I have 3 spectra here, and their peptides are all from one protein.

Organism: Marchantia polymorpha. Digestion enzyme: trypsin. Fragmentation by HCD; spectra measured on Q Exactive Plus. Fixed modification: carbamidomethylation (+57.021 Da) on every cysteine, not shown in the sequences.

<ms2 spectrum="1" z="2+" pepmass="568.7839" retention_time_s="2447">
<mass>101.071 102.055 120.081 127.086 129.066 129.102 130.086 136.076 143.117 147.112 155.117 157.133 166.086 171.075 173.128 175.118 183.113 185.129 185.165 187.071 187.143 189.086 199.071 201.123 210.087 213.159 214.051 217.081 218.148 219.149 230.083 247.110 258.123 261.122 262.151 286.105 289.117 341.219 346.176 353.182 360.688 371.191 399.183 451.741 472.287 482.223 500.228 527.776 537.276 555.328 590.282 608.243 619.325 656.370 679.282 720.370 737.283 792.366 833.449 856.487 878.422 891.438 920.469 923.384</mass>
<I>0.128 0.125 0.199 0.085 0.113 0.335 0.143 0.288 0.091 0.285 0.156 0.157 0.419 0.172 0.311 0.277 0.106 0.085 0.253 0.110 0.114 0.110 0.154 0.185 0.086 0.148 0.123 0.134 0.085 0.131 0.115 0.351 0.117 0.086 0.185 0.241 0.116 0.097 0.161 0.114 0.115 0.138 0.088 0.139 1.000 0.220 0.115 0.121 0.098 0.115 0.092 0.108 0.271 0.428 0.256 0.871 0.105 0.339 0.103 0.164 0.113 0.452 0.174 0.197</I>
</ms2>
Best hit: ESSITM[Oxidation]PSIR - 0.99
Fragment matches: 102.055 a1, 175.118 y1, 189.086 a2, 199.071 b2-H2O, 217.081 b2, 286.105 b3-H2O, 360.688 y6²⁺, 399.183 b4-H2O, 451.741 y8-H2O²⁺, 472.287 y4, 500.228 b5-H2O, 619.325 y5, 656.370 y6-CH4SO, 720.370 y6, 833.449 y7, 856.487 y8-CH4SO
Likely co-fragmented peptide: VM[Oxidation]VIACADSR, 2+, precursor 569.27. Ions: 247.110 b2, 262.151 y2, 346.176 b3, 608.243 y5, 679.282 y6, 792.366 y7, 891.438 y8

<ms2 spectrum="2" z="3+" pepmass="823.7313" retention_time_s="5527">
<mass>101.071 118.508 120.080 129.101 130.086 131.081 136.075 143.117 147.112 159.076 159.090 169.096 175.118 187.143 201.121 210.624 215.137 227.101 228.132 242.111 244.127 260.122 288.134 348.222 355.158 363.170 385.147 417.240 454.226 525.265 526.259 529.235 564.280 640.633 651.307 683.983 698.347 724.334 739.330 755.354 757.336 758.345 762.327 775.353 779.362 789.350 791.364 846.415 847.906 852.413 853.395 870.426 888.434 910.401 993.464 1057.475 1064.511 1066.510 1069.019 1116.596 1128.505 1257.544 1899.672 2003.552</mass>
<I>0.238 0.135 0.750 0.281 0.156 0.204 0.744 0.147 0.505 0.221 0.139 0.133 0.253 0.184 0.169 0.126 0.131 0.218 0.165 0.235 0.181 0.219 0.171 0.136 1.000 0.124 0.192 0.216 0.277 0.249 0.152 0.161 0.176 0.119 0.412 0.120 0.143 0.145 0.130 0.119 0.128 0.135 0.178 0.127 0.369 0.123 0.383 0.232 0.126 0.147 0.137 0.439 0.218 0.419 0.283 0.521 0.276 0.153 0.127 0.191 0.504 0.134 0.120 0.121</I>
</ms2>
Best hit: SATLDTWLPEQVAFMQSM[Oxidation]GNVK - 0.99
Fragment matches: 101.071 Imm-Q, 120.080 Imm-F, 129.101 y1-H2O, 130.086 y1-NH3, 131.081 a2, 147.112 y1, 159.076 b2, 159.090 Imm-W, 187.143 internal TL-CO, 215.137 internal TL, 227.101 internal PE, 228.132 internal QV, 242.111 b3-H2O, 260.122 b3, 355.158 internal PEQ, 417.240 y4, 454.226 internal PEQV, 526.259 internal WLPE, 529.235 y9²⁺, 564.280 y5, 651.307 y6, 757.336 b7-H2O, 762.327 y7-NH3, 775.353 b7, 779.362 y7, 791.364 y14²⁺, 847.906 y15²⁺, 870.426 b8-H2O, 888.434 b8, 910.401 y8, 993.464 y9-CH4SO, 1057.475 y9, 1064.511 y10-CH4SO, 1128.505 y10

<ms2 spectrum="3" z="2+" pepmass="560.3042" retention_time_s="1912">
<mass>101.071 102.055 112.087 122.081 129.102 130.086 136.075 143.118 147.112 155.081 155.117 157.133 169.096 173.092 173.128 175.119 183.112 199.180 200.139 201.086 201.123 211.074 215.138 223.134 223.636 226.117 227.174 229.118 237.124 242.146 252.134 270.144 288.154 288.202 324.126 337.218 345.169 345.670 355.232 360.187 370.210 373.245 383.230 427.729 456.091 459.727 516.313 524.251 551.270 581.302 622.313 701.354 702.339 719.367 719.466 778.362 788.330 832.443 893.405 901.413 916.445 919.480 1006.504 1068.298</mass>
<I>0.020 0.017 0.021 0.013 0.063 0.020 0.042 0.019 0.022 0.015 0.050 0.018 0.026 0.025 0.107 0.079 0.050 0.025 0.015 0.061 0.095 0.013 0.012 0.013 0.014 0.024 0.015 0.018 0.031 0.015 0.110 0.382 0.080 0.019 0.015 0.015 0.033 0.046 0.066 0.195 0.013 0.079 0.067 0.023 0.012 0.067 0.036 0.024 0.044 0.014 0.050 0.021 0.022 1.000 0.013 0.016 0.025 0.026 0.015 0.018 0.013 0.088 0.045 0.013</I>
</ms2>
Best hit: LSSIPASSTTR - 0.99
Fragment matches: 112.087 Imm-R-NH3, 169.096 internal PA, 173.128 a2, 175.119 y1, 183.112 b2-H2O, 201.123 b2, 270.144 b3-H2O, 288.154 b3, 360.187 y7²⁺, 383.230 b4-H2O, 551.270 y5, 622.313 y6, 701.354 y7-H2O, 702.339 y7-NH3, 719.367 y7, 832.443 y8, 919.480 y9, 1006.504 y10

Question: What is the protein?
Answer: Arf-GAP domain-containing protein (AXG93_1793s1020, A0A176WIJ5).

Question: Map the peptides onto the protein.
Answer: SATLDTWLPEQVAFMQSMGNVK (72-93), LSSIPASSTTR (240-250), ESSITMPSIR (263-272).

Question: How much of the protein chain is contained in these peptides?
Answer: They cover 43 of 614 residues (7%).